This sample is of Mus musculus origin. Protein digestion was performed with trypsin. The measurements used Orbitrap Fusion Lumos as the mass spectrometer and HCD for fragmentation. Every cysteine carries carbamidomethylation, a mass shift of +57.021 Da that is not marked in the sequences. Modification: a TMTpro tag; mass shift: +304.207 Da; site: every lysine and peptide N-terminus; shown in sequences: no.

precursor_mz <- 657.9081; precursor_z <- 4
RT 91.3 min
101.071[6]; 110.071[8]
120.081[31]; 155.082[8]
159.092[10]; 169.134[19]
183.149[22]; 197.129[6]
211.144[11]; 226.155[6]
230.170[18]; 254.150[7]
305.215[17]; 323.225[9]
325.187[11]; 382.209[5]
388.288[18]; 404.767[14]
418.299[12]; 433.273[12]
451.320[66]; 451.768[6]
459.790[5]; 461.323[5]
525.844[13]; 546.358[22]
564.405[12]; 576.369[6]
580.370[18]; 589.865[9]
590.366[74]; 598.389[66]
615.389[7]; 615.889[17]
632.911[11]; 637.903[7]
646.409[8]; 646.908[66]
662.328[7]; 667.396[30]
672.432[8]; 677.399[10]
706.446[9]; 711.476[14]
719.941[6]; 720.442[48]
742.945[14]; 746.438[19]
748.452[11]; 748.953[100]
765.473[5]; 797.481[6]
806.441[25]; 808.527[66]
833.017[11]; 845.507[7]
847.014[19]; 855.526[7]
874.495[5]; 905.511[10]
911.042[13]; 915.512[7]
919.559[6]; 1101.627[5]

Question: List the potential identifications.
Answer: IAKEEIFGPVQPLFK - 99%

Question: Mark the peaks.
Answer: 451.320 y1; 598.389 y2; 711.476 y3; 808.527 y4; 404.767 y4++; 418.299 b1; 461.323 b3++; 525.844 b4++; 590.366 b5++; 646.908 b6++; 720.442 b7++; 748.953 b8++; 797.481 b9++; 847.014 b10++; 911.042 b11++; 919.559 y5-NH3; 637.903 b6-H2O++; 155.082 internal GP; 169.134 internal PV-CO; 183.149 internal PL-CO; 197.129 internal PV; 211.144 internal PL; 254.150 internal GPV; 325.187 internal PVQ; 382.209 internal GPVQ; 101.071 imm Q; 120.081 imm F; 305.215 tag ion

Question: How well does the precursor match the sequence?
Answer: The theoretical value, m/z 657.9041, yields a relative error of +6.1 ppm.

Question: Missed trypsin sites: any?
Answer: Missed cleavage count: 1; located after K3.